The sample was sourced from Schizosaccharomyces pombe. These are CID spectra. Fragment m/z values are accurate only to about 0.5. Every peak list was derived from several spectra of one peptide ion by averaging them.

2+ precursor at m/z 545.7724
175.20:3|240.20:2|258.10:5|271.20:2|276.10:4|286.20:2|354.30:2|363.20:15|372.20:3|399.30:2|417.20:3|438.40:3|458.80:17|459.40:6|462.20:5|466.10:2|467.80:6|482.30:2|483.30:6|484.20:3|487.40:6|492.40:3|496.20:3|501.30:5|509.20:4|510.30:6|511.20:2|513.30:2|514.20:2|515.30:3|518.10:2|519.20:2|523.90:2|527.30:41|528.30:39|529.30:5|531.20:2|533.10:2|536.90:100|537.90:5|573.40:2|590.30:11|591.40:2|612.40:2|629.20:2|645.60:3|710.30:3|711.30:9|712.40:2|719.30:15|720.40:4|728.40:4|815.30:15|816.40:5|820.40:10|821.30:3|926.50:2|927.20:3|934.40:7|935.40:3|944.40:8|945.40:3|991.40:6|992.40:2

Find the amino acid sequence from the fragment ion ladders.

The precursor has m/z 545.7724 and charge 2+, which gives a neutral mass of 1089.530 Da.

y ladder as read from the C-terminus, with water plus a proton (19.018) as the base:
y2 276.10: +257.08 = a gap, perhaps A + W, or E + K/Q, or R + T
y3 363.20: +87.10 = S
y4 462.20: +99.00 = V
y5 590.30: +128.10 = K/Q
y6 719.30: +129.00 = E
y7 820.40: +101.10 = T
y8 934.40: +114.00 = N
y9 991.40: +57.00 = G
Step from the final y ion to the whole peptide (MH+): 99.14 = V

The b ladder begins at 1.007 (a proton) and is read from the N-terminus:
b ion 271.20: +270.19 = a gap, perhaps N + R
b ion 372.20: +101.00 = T
b ion 501.30: +129.10 = E
b ion 629.20: +127.90 = K/Q
b ion 728.40: +99.20 = V
b ion 815.30: +86.90 = S
b ion 944.40: +129.10 = E
Gap from the last b ion to MH+ - H2O: 128.13 = K/Q

The match is the peptide VGNTEQVSEK. Its calculated mass is 1089.530 Da. The steps do not tell K from Q, so the letters chosen there are not shown by the ladders.

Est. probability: 0.99
Fragment assignments: 258.10: y2-H2O, 271.20: b3, 276.10: y2, 363.20: y3, 372.20: b4, 458.80: y8-H2O++, 462.20: y4, 496.20: y9++, 501.30: b5, 536.90: precursor-H2O++, 590.30: y5, 591.40: y5 iso1, 629.20: b6, 710.30: b7-H2O, 711.30: b7-NH3, 712.40: b7-NH3 iso1, 719.30: y6, 720.40: y6 iso1, 728.40: b7, 815.30: b8, 816.40: b8 iso1, 820.40: y7, 821.30: y7 iso1, 934.40: y8, 935.40: y8 iso1, 944.40: b9, 945.40: b9 iso1, 991.40: y9, 992.40: y9 iso1